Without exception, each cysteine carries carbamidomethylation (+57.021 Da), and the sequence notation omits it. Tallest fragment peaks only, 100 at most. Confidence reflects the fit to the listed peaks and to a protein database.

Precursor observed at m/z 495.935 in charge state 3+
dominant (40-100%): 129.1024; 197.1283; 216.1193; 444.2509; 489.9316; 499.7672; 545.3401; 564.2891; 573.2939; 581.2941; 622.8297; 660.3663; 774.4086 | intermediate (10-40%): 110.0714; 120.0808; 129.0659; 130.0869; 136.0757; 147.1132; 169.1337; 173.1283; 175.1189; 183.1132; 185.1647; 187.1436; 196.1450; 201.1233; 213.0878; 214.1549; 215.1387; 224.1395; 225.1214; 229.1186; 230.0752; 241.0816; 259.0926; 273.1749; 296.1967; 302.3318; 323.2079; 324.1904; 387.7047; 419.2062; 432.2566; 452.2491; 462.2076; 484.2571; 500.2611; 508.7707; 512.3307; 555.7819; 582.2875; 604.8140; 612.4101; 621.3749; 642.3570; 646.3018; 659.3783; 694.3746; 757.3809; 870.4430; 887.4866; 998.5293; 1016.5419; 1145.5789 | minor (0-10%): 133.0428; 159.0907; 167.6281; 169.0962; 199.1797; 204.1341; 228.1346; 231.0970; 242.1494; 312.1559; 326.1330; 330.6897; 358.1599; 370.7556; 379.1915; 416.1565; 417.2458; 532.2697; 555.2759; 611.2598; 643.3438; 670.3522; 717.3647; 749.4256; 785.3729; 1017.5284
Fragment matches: y_1+ (147.11), y_3+ (432.26), y_4+ (545.34), y_4++ (273.17), y_5+ (660.37), y_5++ (330.69), y_6+ (774.41), y_6++ (387.70), y_7+ (887.49), y_7++ (444.25), y_8+ (1016.54), y_8++ (508.77), y_9+ (1145.58), y_9++ (573.29), y_10++ (622.83), b_2+ (242.15), b_11++ (670.35), y_1-H2O+ (129.10), y_1-NH3+ (130.09), y_5-H2O+ (642.36), y_5-NH3+ (643.34), y_6-NH3+ (757.38), y_6-NH3++ (379.19), y_8-H2O+ (998.53), y_8-H2O++ (499.77), y_8-NH3++ (500.26), y_9-H2O++ (564.29), b_2-H2O+ (224.14), b_2-NH3+ (225.12), b_3-H2O+ (323.21), b_3-NH3+ (324.19), b_4-H2O+ (452.25), b_5-H2O+ (581.29), b_6-H2O+ (694.37), a_2+ (214.15), prec-H2O+++ (489.93), int(VE-CO) (201.12), int(LN) (228.13), int(VE) (229.12), int(ND) (230.08), int(EE-CO) (231.10), int(EE-H2O) (241.08), int(EE) (259.09), int(VEE) (358.16)
Likeliest peptide: QLVEELNDLREK
Assignment confidence: high, 99%
Other contenders: none in contention
Modifications: none
Formula: C63H108N18O23
Calculated mass: 1484.7835 Da
Share of listed intensity explained: 63%
Organism: Giardia duodenalis
Precursor neutral mass: 1484.783 Da
Residues whose order the peaks leave open: Q1-L2, R10-E11

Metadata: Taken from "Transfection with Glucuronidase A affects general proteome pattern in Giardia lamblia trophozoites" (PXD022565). The sample material stems from Giardia duodenalis assemblage B. Sample details: strain: WBC6; material: trophozoites; genotype: wild type (untransfected); medium: modified TYI-S-33. The proteins underwent trypsin digestion. Spectra were acquired by HCD fragmentation; the instrument was Q Exactive HF.